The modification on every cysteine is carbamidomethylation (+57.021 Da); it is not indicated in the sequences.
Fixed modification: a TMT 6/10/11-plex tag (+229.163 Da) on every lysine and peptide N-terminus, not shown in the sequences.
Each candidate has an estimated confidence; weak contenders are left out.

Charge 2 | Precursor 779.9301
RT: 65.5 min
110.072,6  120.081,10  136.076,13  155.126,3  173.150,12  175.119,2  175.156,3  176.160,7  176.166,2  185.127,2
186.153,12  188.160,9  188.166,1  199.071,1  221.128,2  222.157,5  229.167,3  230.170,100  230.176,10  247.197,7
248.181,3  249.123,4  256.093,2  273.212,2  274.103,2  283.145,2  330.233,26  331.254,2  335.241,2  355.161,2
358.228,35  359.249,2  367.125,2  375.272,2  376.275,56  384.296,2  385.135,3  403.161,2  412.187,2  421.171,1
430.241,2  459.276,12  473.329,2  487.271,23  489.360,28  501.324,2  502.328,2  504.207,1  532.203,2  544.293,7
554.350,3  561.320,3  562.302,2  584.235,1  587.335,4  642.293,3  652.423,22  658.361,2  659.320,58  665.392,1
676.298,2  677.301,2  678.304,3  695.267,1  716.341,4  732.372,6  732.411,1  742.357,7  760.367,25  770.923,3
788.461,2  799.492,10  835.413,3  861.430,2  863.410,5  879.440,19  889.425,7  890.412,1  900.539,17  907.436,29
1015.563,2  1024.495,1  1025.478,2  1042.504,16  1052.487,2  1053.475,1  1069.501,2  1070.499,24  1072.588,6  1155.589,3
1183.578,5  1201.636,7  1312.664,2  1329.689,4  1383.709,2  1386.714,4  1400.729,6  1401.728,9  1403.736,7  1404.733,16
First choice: QEGDTFYIK (confidence 0.99)
Molecular formula: C66[13C]8H113N13[15N]2O21
Monoisotopic mass: 1557.8445 Da
Mass error: +0.8 ppm
Share of listed intensity explained: 74%
Cleavages seen: 8 of 8
Taxon: Homo sapiens
Residues whose order the peaks leave open: none
Peaks accounted for: y1 = 376.275, y2 = 489.360, y3 = 652.423, y4 = 799.492, y5 = 900.539, y6 = 1015.563, y7 = 1072.588, y8 = 1201.636, b1 = 358.228, b2 = 487.271, b3 = 544.293, b4 = 659.320, b5 = 760.367, b6 = 907.436, b7 = 1070.499, b8 = 1183.578, y1-NH3 = 359.249, b4-NH3 = 642.293, b5-H2O = 742.357, b6-H2O = 889.425, b6-NH3 = 890.412, b7-H2O = 1052.487, b7-NH3 = 1053.475, a1 = 330.233, a2 = 459.276, a5 = 732.372, a6 = 879.440, a7 = 1042.504, a8 = 1155.589, prec-H2O²⁺ = 770.923, int. TF-CO = 221.128, int. TF = 249.123, int. GDT-H2O = 256.093, int. GDT = 274.103, int. TFY = 412.187, int. GDTF = 421.171, immonium F = 120.081, immonium Y = 136.076, intact tag = 230.170

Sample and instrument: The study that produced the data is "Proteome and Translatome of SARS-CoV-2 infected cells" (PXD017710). The analysed material came from Homo sapiens. Conditions of this sample: run type: fraction series; material: cells; fraction: 3. Peptides were generated by digestion with trypsin. Instrument: Q Exactive HF, HCD.